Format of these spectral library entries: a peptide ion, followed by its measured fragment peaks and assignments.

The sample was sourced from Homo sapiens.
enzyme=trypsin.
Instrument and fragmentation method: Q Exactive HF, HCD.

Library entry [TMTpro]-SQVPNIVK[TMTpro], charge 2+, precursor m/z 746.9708
110.072 : 4
212.103 : 9 internal-PN
230.170 : 24
232.177 : 4
233.180 : 8
305.214 : 17 cleaved tag
325.187 : 13 internal-QVP
364.251 : 5 a1
388.288 : 7
392.246 : 25 b1
424.256 : 6 internal-VPNI
451.320 : 62 y1
492.311 : 11 a2
502.295 : 11 b2-H2O
520.305 : 81 b2
548.374 : 8
550.389 : 31 y2
591.379 : 37 a3
619.374 : 86 b3
635.405 : 4
645.405 : 4
663.474 : 13 y3
714.434 : 5
718.449 : 6
719.449 : 9
738.463 : 4 parent-NH3 2+
777.516 : 6 y4
830.471 : 14 b5
874.569 : 100 y5
915.558 : 6 a6
943.555 : 14 b6
973.638 : 7 y6
1042.623 : 12 b7
1188.732 : 4
1263.772 : 4
1320.802 : 4
1331.803 : 8
1332.806 : 16
1336.819 : 12
1337.820 : 32
Confidence in the match: very high, 99%

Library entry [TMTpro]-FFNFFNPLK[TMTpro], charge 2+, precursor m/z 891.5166
120.081 : 9 imm F
173.150 : 6
230.171 : 29
233.181 : 19
262.119 : 6 internal-FN
303.267 : 5
305.215 : 26 cleaved tag
317.179 : 6
388.288 : 10
409.188 : 7 internal-FNF
424.288 : 24 a1
451.321 : 76 y1
452.284 : 52 b1
507.338 : 5
564.405 : 9 y2
571.356 : 6 a2
599.353 : 21 b2
661.458 : 100 y3
685.399 : 7 a3
713.396 : 40 b3
775.502 : 27 y4
832.470 : 20 a4
860.464 : 38 b4
883.007 : 6 parent-NH3 2+
922.570 : 13 y5
979.540 : 12 a5
1007.532 : 24 b5
1069.639 : 7 y6
1076.551 : 6
1093.580 : 8 a6
1121.577 : 48 b6
1183.682 : 6 y7
1330.751 : 5 y8
1331.724 : 7 b8
1604.870 : 5
1610.876 : 6
1620.887 : 10
1621.885 : 17
1626.904 : 16
1627.906 : 25
Confidence in the match: very high, 99%

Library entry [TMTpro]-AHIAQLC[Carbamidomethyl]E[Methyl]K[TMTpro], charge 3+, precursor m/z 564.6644
101.071 : 11 imm Q
110.072 : 25 imm H
175.087 : 6
200.103 : 8 internal-AQ
213.074 : 4
230.171 : 8
233.181 : 7
243.162 : 11
257.159 : 42 b2 2+
278.182 : 4
299.704 : 7
305.215 : 10 cleaved tag
313.701 : 32 b3 2+
349.220 : 29 b4 2+
357.733 : 11
376.252 : 32 b1
399.251 : 9
413.249 : 27 b5 2+
415.240 : 5
415.741 : 6
442.274 : 12
451.320 : 13 y1
465.336 : 35
485.316 : 13 a2
513.311 : 100 b2
548.374 : 14
555.359 : 4
576.368 : 8 y2-H2O
594.379 : 25 y2
598.401 : 6 a3
626.396 : 20 b3
697.433 : 18 b4
754.410 : 30 y3
825.493 : 5 b5
867.495 : 11 y4
967.576 : 4
968.574 : 6
972.587 : 4
974.596 : 4
978.529 : 4 y5-NH3
Confidence in the match: high, 90%